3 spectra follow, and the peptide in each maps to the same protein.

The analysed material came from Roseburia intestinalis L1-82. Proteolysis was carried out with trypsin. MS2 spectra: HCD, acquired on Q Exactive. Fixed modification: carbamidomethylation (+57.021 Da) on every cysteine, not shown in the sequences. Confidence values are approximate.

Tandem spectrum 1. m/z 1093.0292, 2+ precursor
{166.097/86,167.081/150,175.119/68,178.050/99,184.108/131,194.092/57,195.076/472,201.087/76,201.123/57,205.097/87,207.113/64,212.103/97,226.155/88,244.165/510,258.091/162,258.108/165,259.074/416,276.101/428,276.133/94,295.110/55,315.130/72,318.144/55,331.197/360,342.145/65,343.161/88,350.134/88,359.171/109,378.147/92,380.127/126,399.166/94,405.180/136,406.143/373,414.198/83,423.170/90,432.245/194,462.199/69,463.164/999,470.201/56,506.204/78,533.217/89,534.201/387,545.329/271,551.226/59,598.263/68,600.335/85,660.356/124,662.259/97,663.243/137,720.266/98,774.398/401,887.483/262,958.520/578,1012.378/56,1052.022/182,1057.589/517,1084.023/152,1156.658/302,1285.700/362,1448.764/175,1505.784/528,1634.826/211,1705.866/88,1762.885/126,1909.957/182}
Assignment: QM[+15.9949]FGAEGYEVVAINDLTSPK (0.99)
Ion assignments:
201.09,int. AE
205.10,int. FG
212.10,b2-64
226.16,y2-18
244.17,y2
258.09,b2-18
258.11,int. GAE
259.07,b2-17
276.10,b2
276.13,int. FGA
295.11,int. M[+15.9949]F
315.13,int. GAEG
331.20,y3
343.16,int. IND
350.13,int. EGY
359.17,b3-64
405.18,int. FGAE
406.14,b3-17
414.20,int. AIND
423.17,b3
432.25,y4
463.16,b4-17
533.22,b5-18
534.20,b5-17
545.33,y5
551.23,b5
660.36,y6
662.26,b6-18
663.24,b6-17
720.27,b7-17
774.40,y7
887.48,y8
958.52,y9
1012.38,b9-17
1057.59,y10
1084.02,precursor-18(2+)
1156.66,y11
1285.70,y12
1448.76,y13
1505.78,y14
1634.83,y15
1705.87,y16
1762.89,y17
1909.96,y18

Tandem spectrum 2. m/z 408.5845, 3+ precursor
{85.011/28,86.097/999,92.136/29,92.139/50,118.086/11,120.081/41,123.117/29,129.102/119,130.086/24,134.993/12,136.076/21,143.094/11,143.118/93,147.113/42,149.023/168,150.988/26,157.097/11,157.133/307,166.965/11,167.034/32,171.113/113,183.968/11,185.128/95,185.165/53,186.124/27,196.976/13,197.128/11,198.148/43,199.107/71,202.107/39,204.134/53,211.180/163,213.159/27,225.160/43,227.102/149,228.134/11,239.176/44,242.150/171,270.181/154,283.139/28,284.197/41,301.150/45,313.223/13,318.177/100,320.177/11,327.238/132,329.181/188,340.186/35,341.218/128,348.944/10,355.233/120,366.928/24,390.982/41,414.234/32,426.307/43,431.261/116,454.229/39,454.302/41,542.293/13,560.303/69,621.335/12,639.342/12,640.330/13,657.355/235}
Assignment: AIGLVIPELNGK (0.99)
Ion assignments:
86.10,L/I immonium
129.10,y1-18
130.09,y1-17
143.12,int. IG-28
147.11,y1
157.13,a2
171.11,int. IG
185.13,b2
185.17,int. LV-28
186.12,y2-18
199.11,int. PE-28
204.13,y2
213.16,int. LV
227.10,int. PE
228.13,int. LN
242.15,b3
270.18,int. GLV
284.20,int. IGL
301.15,y3-17
318.18,y3
320.18,y6-18(2+)
327.24,a4
329.18,y6(2+)
340.19,int. IPE
355.23,b4
414.23,y4-17
426.31,a5
431.26,y4
454.23,int. PELN
454.30,b5
542.29,y5-18
560.30,y5
639.34,y6-18
640.33,y6-17
657.36,y6

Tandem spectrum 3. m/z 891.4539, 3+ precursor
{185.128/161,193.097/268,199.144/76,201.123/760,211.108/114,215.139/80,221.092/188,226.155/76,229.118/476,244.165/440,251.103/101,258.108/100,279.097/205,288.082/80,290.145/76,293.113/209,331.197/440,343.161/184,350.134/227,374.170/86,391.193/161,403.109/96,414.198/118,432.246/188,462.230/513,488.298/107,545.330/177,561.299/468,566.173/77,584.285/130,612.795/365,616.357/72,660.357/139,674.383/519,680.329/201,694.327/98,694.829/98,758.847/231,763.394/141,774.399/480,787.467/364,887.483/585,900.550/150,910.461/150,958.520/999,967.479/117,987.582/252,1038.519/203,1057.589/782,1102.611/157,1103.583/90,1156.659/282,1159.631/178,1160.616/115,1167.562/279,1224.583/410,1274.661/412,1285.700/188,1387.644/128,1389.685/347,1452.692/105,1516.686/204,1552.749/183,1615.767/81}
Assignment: LAFRQM[+15.9949]FGAEGYEVVAINDLTSPK (0.99)
Ion assignments:
185.13,b2
193.10,int. GY-28
199.14,int. VV
201.12,int. EV-28
211.11,int. EV-18
215.14,int. LT
221.09,int. GY
226.16,y2-18
229.12,int. EV
244.17,y2
258.11,int. GAE
293.11,int. YE
331.20,y3
343.16,int. IND
350.13,int. EGY
414.20,int. AIND
432.25,y4
488.30,b4
545.33,y5
584.29,b10(2+)
612.80,b11(2+)
616.36,b5
660.36,y6
694.33,b12(2+)
694.83,b12(2+) iso1
758.85,b13(2+)
763.39,b6
774.40,y7
887.48,y8
910.46,b7
958.52,y9
967.48,b8
1038.52,b9
1057.59,y10
1156.66,y11
1167.56,b10
1224.58,b11
1285.70,y12
1387.64,b12
1452.69,b13-64
1516.69,b13
1615.77,b14

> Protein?
Glyceraldehyde-3-phosphate dehydrogenase (gap, C7GDN3).

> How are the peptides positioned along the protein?
LAFRQMFGAEGYEVVAINDLTSPK (16-39), QMFGAEGYEVVAINDLTSPK (20-39), AIGLVIPELNGK (218-229).

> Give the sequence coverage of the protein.
In residues: 36 of 338, or 11%.